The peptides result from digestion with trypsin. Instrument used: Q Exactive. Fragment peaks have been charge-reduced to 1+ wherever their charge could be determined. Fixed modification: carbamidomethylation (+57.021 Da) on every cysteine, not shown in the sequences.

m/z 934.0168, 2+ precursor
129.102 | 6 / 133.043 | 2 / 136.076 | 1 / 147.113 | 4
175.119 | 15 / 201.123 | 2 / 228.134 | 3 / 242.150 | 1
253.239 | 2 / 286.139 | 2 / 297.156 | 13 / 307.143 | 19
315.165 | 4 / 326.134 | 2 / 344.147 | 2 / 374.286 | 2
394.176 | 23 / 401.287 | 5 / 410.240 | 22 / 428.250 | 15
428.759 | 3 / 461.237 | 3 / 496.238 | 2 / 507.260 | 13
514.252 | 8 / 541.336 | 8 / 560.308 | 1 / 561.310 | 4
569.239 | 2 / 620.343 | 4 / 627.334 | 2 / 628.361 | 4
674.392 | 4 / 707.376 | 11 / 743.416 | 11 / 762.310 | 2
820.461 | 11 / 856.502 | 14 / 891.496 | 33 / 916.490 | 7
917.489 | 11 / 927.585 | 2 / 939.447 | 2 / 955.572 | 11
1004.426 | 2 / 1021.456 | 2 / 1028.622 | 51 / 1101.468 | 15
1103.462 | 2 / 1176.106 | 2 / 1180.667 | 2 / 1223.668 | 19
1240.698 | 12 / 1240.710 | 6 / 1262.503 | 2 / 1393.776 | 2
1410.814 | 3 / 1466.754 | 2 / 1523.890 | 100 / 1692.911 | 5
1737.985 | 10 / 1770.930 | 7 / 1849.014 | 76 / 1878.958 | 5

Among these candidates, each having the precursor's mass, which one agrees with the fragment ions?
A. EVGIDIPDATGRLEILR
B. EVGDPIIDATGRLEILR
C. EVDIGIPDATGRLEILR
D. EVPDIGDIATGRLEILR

The peptide is EVDIGIPDATGRLEILR (C). The number of matched b and y ions is 10 for A, 7 for B, 12 for C and 6 for D.

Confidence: 99%
Fragment annotation: 175.119 = y1 | 401.287 = y3 | 1028.622 = y9 | 1240.698 = y11 | 1410.814 = y13 | 1523.890 = y14 | 1737.985 = y16 | 344.147 = b3 | 514.252 = b5 | 627.334 = b6 | 1466.754 = b14 | 1692.911 = b16 | 1223.668 = y11-NH3 | 1393.776 = y13-NH3 | 326.134 = b3-H2O | 496.238 = b5-H2O | 201.123 = a2 | 286.139 = internal DIG